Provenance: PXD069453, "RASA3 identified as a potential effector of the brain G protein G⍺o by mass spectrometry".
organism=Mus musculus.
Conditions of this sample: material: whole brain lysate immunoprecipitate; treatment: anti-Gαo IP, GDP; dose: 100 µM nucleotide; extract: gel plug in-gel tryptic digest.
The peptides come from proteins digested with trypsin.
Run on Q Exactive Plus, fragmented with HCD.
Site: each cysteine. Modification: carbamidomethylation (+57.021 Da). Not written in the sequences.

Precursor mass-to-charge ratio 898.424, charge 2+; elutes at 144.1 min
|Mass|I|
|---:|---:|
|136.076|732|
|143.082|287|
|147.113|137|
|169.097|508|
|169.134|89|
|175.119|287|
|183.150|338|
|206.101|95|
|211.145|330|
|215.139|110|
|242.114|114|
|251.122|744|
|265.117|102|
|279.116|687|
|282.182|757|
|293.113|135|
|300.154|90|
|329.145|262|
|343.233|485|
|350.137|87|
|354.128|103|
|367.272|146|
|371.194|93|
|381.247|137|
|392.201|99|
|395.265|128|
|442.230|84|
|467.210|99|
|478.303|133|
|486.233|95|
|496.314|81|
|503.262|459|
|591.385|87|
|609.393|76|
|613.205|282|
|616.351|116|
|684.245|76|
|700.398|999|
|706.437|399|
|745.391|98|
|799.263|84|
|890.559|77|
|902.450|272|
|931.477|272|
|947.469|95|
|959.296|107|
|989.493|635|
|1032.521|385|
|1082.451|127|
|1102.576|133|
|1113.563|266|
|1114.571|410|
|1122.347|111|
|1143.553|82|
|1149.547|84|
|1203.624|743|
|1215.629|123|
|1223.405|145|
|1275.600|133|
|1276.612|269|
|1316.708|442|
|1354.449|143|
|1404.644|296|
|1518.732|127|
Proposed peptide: MFLENETWELCPVK
ID confidence: 99%
Lower-ranked matches: none
Mods: only the fixed ones
Matched intensity: 26%
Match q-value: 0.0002
Protein match: Syndetin (Vps50, Q8CI71)
Location: 462-475
Observed mass: 1794.833 Da
Residues whose order the peaks leave open: M1-F2, N5-E6, P12-V13
Marked peaks: y1 (147.113); y3 (343.233); y4 (503.262); y5 (616.351); y6 (745.391); y7 (931.477); y8 (1032.521); y10 (1275.600); y11 (1404.644); b2 (279.116); b3 (392.201); y4-NH3 (486.233); y9-H2O (1143.553); a2 (251.122)